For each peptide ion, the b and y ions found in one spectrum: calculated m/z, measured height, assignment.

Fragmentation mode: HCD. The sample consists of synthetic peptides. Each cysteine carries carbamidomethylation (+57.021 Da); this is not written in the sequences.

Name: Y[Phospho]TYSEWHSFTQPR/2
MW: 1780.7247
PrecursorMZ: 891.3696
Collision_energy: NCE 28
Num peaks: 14
175.119 7 y1
272.172 39 y2
345.085 15 b2
400.230 13 y3
637.799 34 y10++
648.346 33 y5
719.331 45 y11++
735.378 85 y6
769.855 14 y12++
872.437 100 y7
1047.361 16 b7
1058.517 67 y8
1187.559 28 y9
1274.591 12 y10

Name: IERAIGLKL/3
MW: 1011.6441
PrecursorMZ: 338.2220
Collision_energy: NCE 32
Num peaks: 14
132.102 11 y1
200.121 5 b3++
235.640 3 b4++
243.134 3 b2
260.197 42 y2
373.281 3 y3
385.766 3 y7++
399.235 26 b3
430.302 11 y4
441.282 9 b8++
450.287 11 y8++
470.272 22 b4
640.378 100 b6
753.462 3 b7

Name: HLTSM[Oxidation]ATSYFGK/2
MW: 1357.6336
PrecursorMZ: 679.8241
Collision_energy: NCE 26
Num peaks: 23
147.113 7 y1
204.134 19 y2
251.150 100 b2
351.203 15 y3
352.198 11 b3
379.679 2 b7++
439.230 1 b4
514.266 6 y4
586.265 2 b5
601.298 6 y5
611.295 4 y11++
657.302 4 b6
702.346 4 y6
758.350 3 b7
773.383 7 y7
845.382 6 b8
920.418 2 y8
1007.450 15 y9
1008.445 14 b9
1108.498 91 y10
1155.514 12 b10
1212.535 5 b11
1221.582 18 y11

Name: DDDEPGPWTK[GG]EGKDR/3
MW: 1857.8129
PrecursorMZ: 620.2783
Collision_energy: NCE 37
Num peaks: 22
159.092 15 immonium W
175.119 41 y1
231.061 100 b2
290.146 12 y2
346.088 71 b3
418.241 6 y3
423.725 4 y6++
474.249 13 y7++
475.131 4 b4
475.262 50 y4
567.289 18 y8++
604.305 45 y5
615.815 89 y9++
644.326 65 y10++
692.852 80 y11++
757.373 2 y12++
846.443 45 y6
947.490 77 y7
1133.570 31 y8
1230.623 13 y9
1287.644 20 y10
1384.697 2 y11

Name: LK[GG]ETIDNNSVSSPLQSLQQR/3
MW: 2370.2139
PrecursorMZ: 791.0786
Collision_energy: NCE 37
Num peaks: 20
175.119 37 y1
243.140 8 b3++
303.178 23 y2
356.229 25 b2
431.236 24 y3
485.272 28 b3
521.762 5 b8++
544.320 21 y4
586.320 20 b4
631.352 74 y5
699.404 19 b5
759.411 57 y6
814.430 17 b6
872.495 30 y7
928.473 13 b7
969.548 100 y8
1042.516 4 b8
1056.580 29 y9
1143.612 67 y10
1242.680 6 y11

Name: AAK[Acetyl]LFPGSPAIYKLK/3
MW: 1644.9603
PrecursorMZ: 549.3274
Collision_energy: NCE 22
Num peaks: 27
143.081 10 b2
313.187 62 b3
332.723 1 y5++
335.700 1 b6++
364.211 4 b7++
407.727 5 b8++
416.768 84 y7++
426.271 20 b4
460.284 8 y8++
488.795 1 y9++
491.771 3 b10++
537.321 100 y10++
551.355 10 y4
573.340 28 b5
610.856 78 y11++
664.439 12 y5
667.398 98 y12++
727.414 10 b7
735.476 9 y6
752.450 53 y13++
787.969 4 y14++
814.446 20 b8
832.529 34 y7
919.561 2 y8
976.583 5 y9
982.536 4 b10
1073.635 12 y10

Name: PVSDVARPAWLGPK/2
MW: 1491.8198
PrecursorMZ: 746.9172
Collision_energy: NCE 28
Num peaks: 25
147.113 7 y1
197.128 33 b2
244.166 67 y2
284.160 7 b3
301.187 100 y3
399.187 27 b4
414.271 33 y4
498.256 7 b5
547.827 40 y10++
596.827 7 b11++
600.350 13 y5
625.338 13 b12++
648.857 53 y12++
698.391 27 y13++
725.394 53 b7
768.440 33 y7
893.484 13 b9
924.541 7 y8
995.578 27 y9
1079.563 33 b10
1094.647 13 y10
1192.647 67 b11
1209.674 13 y11
1249.669 67 b12
1296.706 53 y12

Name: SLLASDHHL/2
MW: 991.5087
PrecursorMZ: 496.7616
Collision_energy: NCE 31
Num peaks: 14
132.102 1 y1
201.123 87 b2
269.161 38 y2
304.643 3 y5++
314.207 21 b3
340.162 7 y6++
385.245 3 b4
396.704 17 y7++
406.220 33 y3
453.246 2 y8++
521.247 8 y4
608.279 46 y5
679.316 100 y6
792.400 76 y7

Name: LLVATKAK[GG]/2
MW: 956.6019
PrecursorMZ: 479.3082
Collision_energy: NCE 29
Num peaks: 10
227.175 62 b2
261.156 10 y1
326.244 10 b3
332.193 15 y2
366.224 5 y6++
460.288 14 y3
561.336 37 y4
632.373 74 y5
731.441 100 y6
844.525 30 y7

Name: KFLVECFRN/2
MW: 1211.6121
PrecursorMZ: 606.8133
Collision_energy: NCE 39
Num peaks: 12
133.061 12 y1
276.171 23 b2
289.162 8 y2
389.255 15 b3
436.230 10 y3
488.323 3 b4
596.261 38 y4
725.304 63 y5
777.396 3 b6
824.372 85 y6
937.456 100 y7
1084.524 65 y8

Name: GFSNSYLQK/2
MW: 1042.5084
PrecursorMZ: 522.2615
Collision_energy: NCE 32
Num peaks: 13
147.113 28 y1
205.097 61 b2
275.171 32 y2
292.129 10 b3
388.255 30 y3
406.172 4 b4
420.217 1 y7++
493.204 1 b5
493.751 1 y8++
551.319 19 y4
638.351 33 y5
752.394 26 y6
839.426 100 y7